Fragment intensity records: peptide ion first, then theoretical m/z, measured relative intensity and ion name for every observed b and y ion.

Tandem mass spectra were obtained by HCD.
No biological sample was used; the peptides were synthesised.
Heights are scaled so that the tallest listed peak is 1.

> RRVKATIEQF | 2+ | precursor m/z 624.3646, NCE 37
166.086/0.18 [y1]
294.145/0.09 [y2]
356.732/0.08 [b6²⁺]
413.275/0.25 [b7²⁺]
477.796/1.00 [b8²⁺]
541.825/0.48 [b9²⁺]
954.584/0.14 [b8]

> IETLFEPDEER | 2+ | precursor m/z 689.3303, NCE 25
175.119/0.02 [y1]
243.134/0.40 [b2]
304.162/0.03 [y2]
323.146/0.02 [y5²⁺]
344.182/0.33 [b3]
433.204/0.04 [y3]
457.266/0.08 [b4]
461.201/0.04 [y7²⁺]
517.743/0.01 [y8²⁺]
548.231/0.01 [y4]
568.267/0.08 [y9²⁺]
604.334/0.05 [b5]
632.788/0.02 [y10²⁺]
645.284/0.69 [y5]
733.377/0.05 [b6]
774.326/0.50 [y6]
921.395/1.00 [y7]
1034.479/0.27 [y8]
1135.527/0.58 [y9]
1264.569/0.07 [y10]

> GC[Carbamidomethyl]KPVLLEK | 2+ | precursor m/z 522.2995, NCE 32
147.113/0.21 [y1]
218.059/0.23 [b2]
276.155/0.16 [y2]
328.183/0.01 [b6²⁺]
346.154/0.03 [b3]
349.726/0.02 [y6²⁺]
384.725/0.01 [b7²⁺]
389.239/0.16 [y3]
413.773/0.14 [y7²⁺]
443.207/0.01 [b4]
449.247/0.01 [b8²⁺]
493.789/0.07 [y8²⁺]
502.324/0.14 [y4]
542.276/0.03 [b5]
601.392/0.05 [y5]
655.360/0.08 [b6]
698.445/1.00 [y6]
768.444/0.06 [b7]
826.540/0.19 [y7]
897.486/0.03 [b8]

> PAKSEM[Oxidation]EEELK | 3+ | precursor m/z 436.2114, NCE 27
147.113/0.45 [y1]
169.097/0.11 [b2]
260.197/0.50 [y2]
297.192/0.04 [b3]
395.176/0.09 [b7²⁺]
459.697/0.24 [b8²⁺]
518.282/0.08 [y4]
524.219/0.33 [b9²⁺]
569.768/0.15 [y9²⁺]
605.287/1.00 [y10²⁺]
647.325/0.14 [y5]
1010.435/0.13 [y8]
1047.430/0.07 [b9]

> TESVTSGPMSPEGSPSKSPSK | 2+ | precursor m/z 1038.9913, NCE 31
231.098/0.31 [b2]
318.130/0.30 [b3]
331.198/0.54 [y3]
417.198/0.05 [b4]
418.230/0.40 [y4]
518.246/0.14 [b5]
708.345/0.07 [y14²⁺]
730.409/0.46 [y7]
736.856/0.19 [y15²⁺]
780.372/0.20 [y16²⁺]
817.441/0.05 [y8]
830.896/0.46 [y17²⁺]
874.463/0.30 [y9]
880.430/0.05 [y18²⁺]
923.946/0.33 [y19²⁺]
977.424/0.07 [b10]
1100.558/1.00 [y11]
1187.590/0.37 [y12]
1415.683/0.35 [y14]
1472.705/0.29 [y15]
1559.737/0.20 [y16]
1660.785/0.13 [y17]

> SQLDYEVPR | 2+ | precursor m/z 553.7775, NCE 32
175.119/0.08 [y1]
216.098/0.78 [b2]
272.172/0.26 [y2]
329.182/0.06 [b3]
371.240/0.18 [y3]
444.209/0.02 [b4]
500.283/0.18 [y4]
663.346/0.56 [y5]
778.373/0.72 [y6]
891.457/1.00 [y7]